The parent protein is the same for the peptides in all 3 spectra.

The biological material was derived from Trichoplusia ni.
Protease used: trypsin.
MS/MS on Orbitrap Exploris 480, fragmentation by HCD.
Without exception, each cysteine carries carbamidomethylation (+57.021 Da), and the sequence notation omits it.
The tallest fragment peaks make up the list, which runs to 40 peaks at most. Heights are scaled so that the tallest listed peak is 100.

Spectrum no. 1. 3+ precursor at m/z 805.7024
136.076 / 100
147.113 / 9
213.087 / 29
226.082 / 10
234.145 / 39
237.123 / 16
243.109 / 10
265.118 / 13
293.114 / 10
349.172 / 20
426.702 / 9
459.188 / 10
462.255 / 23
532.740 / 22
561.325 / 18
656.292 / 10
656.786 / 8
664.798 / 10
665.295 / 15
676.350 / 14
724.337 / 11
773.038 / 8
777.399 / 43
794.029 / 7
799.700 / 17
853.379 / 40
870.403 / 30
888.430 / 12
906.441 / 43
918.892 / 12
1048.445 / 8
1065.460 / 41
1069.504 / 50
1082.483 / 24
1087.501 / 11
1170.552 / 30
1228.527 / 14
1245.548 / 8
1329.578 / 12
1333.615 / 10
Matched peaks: 147.113 -> y1, 234.145 -> y2, 349.172 -> y3, 462.255 -> y4, 561.325 -> y5, 676.350 -> y6, 777.399 -> y7, 906.441 -> y8, 1069.504 -> y9, 1170.552 -> y10, 1333.615 -> y11, 243.109 -> b2, 870.403 -> b7, 1082.483 -> b9, 1245.548 -> b10, 888.430 -> y8-H2O, 226.082 -> b2-NH3, 724.337 -> b6-NH3, 853.379 -> b7-NH3, 426.702 -> b7-H2O(2+), 1065.460 -> b9-NH3, 532.740 -> b9-H2O(2+), 1228.527 -> b10-NH3, 1329.578 -> b11-NH3, 664.798 -> b11-H2O(2+), 665.295 -> b11-NH3(2+), 918.892 -> b15-H2O(2+), 799.700 -> prec-H2O(3+), 213.087 -> PD internal, 237.123 -> YT-CO internal, 265.118 -> YT internal, 293.114 -> YE internal, 136.076 -> Y immonium
Best candidate: QNLDRNEPDYTYETDVLDSK
Match confidence: 99%
Could also be: n/a

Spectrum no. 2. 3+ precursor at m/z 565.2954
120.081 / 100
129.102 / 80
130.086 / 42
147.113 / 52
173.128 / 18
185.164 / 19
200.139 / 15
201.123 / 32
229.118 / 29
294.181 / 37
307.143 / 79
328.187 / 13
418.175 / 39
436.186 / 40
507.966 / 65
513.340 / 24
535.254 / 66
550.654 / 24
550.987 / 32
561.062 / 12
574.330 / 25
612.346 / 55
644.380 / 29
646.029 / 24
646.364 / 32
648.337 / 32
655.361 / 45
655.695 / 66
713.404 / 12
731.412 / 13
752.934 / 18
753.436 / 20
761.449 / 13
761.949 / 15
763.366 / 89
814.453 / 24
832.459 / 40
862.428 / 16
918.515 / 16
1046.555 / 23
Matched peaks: 147.113 -> y1, 307.143 -> y2, 436.186 -> y3, 535.254 -> y4, 648.337 -> y5, 763.366 -> y6, 862.428 -> y7, 513.340 -> b5, 644.380 -> b6, 731.412 -> b7, 832.459 -> b8, 1046.555 -> b10, 129.102 -> y1-H2O, 130.086 -> y1-NH3, 418.175 -> y3-H2O, 713.404 -> b7-H2O, 814.453 -> b8-H2O, 173.128 -> TV-CO internal, 201.123 -> TV internal, 229.118 -> DI internal, 328.187 -> VDI internal
Best candidate: KLITGMSTVDIVECK
Match confidence: 90%
Could also be: n/a

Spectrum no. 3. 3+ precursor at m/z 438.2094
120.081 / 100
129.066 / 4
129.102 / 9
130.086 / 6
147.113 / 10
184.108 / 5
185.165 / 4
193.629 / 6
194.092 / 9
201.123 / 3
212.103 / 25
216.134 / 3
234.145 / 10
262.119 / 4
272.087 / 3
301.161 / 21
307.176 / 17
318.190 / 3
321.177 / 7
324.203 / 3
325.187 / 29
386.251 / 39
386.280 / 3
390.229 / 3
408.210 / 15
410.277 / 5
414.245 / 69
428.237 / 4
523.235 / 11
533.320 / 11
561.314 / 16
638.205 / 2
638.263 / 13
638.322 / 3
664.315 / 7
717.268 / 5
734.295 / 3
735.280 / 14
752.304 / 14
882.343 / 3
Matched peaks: 147.113 -> y1, 234.145 -> y2, 321.177 -> y3, 408.210 -> y4, 523.235 -> y5, 262.119 -> y5(2+), 638.263 -> y6, 752.304 -> y7, 301.161 -> b3, 414.245 -> b4, 561.314 -> b5, 129.102 -> y1-H2O, 130.086 -> y1-NH3, 216.134 -> y2-H2O, 734.295 -> y7-H2O, 735.280 -> y7-NH3, 882.343 -> y8-NH3, 386.251 -> a4, 533.320 -> a5, 120.081 -> F immonium
Best candidate: RSGIFNDDSSSK
Match confidence: 99%
Could also be: n/a

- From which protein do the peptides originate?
  Centrosome-associated zinc finger protein CP190 (LOC113503303, A0A7E5WJU0).

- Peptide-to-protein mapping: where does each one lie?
  RSGIFNDDSSSK (263-274), KLITGMSTVDIVECK (275-289), QNLDRNEPDYTYETDVLDSK (409-428).

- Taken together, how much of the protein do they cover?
  Coverage 3% (47/1468 residues).